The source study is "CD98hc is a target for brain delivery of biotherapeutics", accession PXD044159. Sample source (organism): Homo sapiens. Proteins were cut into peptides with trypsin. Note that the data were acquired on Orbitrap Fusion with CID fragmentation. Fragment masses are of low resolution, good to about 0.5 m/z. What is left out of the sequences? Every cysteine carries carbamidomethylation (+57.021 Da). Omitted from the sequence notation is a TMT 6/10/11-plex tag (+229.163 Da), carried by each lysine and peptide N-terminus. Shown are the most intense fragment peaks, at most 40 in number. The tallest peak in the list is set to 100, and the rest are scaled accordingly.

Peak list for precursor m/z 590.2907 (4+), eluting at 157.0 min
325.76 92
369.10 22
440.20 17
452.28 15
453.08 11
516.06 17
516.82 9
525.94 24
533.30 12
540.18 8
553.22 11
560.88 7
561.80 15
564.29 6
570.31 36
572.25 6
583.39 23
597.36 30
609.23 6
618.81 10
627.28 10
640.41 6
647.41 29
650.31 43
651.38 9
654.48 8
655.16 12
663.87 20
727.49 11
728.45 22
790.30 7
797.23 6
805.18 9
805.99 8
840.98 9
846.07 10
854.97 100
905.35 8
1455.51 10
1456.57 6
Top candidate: YFSYDCGADFPGVPLAPPR
How sure: 99%
Modified residues: only the fixed ones
Formula: C107[13C]4H157N24[15N]O30S
Precursor error: -0.7 ppm
Backbone bonds with an ion: 14 of 18
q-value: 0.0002
Protein: Laminin subunit beta-2 (LAMB2, P55268)
Location: 177-195
Taxon: Homo sapiens
Assignments: 369.10 y3 +PPR, 440.20 y4 +A, 553.22 y5 +L, 650.31 y6 +P, 325.76 y6^2, 452.28 y9^2 +PGV, 525.94 y10^2 +F, 583.39 y11^2 +D, 618.81 y12^2 +A, 647.41 y13^2 +G, 727.49 y14^2 +C, 540.18 b2 +YF, 627.28 b3 +S, 790.30 b4 +Y, 905.35 b5 +D, 533.30 b6^2 +C, 561.80 b7^2 +G, 597.36 b8^2 +A, 655.16 b9^2 +D, 1455.51 b10 +F, 728.45 b10^2, 805.18 b12^2 +PG, 854.97 b13^2 +V, 609.23 b3-18, 846.07 b13-18^2, 651.38 y6 M+1, 1456.57 b10 M+1